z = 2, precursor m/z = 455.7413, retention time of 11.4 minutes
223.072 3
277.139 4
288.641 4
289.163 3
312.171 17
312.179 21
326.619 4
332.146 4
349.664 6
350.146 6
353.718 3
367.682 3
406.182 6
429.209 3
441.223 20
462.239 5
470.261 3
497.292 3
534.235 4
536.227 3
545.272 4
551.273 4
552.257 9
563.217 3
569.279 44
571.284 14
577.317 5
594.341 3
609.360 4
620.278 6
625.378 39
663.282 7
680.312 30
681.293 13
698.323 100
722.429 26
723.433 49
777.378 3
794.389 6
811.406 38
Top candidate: VLEQEHR (prob. 0.99)
Mods: none; Theoretical neutral mass: 909.4668 Da; Intensity explained: 54%; Backbone bonds with an ion: 5 of 6; From protein: Phosphoribosylglycinamide formyltransferase (purN, A0A0H3C8S7); Position in protein: 174-180; Neutral mass: 909.468 Da
Ions assigned: y5 at 698.323 | y4 at 569.279 | y6 at 811.406 | y5-H2O at 680.312 | y2 at 312.179 | y3 at 441.223 | y5-NH3 at 681.293 | y4-NH3 at 552.257 | y5++ at 349.664 | y4-H2O at 551.273 | b4 at 470.261

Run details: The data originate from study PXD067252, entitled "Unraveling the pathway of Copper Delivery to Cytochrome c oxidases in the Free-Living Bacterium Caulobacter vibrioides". Origin (species): Caulobacter vibrioides NA1000. Experimental condition: strain: NA1000; material: whole cells. Protease used: trypsin. Measurements were performed with timsTOF Pro as the instrument.